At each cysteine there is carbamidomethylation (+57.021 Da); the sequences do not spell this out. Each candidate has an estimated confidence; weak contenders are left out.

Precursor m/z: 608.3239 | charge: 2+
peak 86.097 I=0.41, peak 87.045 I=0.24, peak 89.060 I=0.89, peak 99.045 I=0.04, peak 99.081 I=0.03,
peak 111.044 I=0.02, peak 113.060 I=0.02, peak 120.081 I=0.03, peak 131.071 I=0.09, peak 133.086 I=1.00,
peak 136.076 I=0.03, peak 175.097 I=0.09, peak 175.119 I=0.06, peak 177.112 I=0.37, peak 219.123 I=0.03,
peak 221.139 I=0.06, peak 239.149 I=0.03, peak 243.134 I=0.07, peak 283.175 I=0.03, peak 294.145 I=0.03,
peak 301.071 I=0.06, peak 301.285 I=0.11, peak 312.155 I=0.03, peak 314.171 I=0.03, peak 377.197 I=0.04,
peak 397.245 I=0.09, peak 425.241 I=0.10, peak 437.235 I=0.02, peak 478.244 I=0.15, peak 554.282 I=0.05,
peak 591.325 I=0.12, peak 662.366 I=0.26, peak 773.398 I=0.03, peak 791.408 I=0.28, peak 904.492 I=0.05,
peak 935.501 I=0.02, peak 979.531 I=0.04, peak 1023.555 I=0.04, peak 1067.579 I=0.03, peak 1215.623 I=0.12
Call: (-17.03)-QSIIEAITAMR
Posterior probability: 99%
Chemical formula: C52H90N14O17S
Calculated monoisotopic mass: 1214.6329 Da
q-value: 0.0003
Protein match: DUF1512 domain-containing protein (NCAV_1076, A0A2K5ARH6)
Residues: 347-357
Organism: Candidatus Nitrosocaldus
Precursor neutral mass: 1214.633 Da
Identified fragments:
| m/z | ion |
|---|---|
| 86.10 | immonium L/I |
| 791.41 | y7 |
| 662.37 | y6 |
| 478.24 | y4 |
| 591.33 | y5 |
| 425.24 | b4 |
| 397.25 | a4 |
| 175.12 | y1 |
| 554.28 | b5 |
| 904.49 | y8 |
| 377.20 | y3 |
| 294.15 | b3-H2O |
| 312.16 | b3 |
| 773.40 | y7-H2O |
| 314.17 | internal-IEA |

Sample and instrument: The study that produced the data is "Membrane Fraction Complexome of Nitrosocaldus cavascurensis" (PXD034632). The sample comes from Candidatus Nitrosocaldus cavascurensis. Conditions of this sample: material: cell membrane fraction; medium: freshwater medium with 1 mM ammonium chloride and 1 mM pyruvate; setting: bioreactor batch culture at 68 °C, pH 7.0; extract: n-dodecyl-beta-D-maltoside solubilized membrane proteins, blue-native PAGE gel bands. Proteolysis: trypsin. Spectra were acquired on Q Exactive HF. Multiply charged fragments may be listed at their singly charged m/z, since the data were charge-deconvoluted.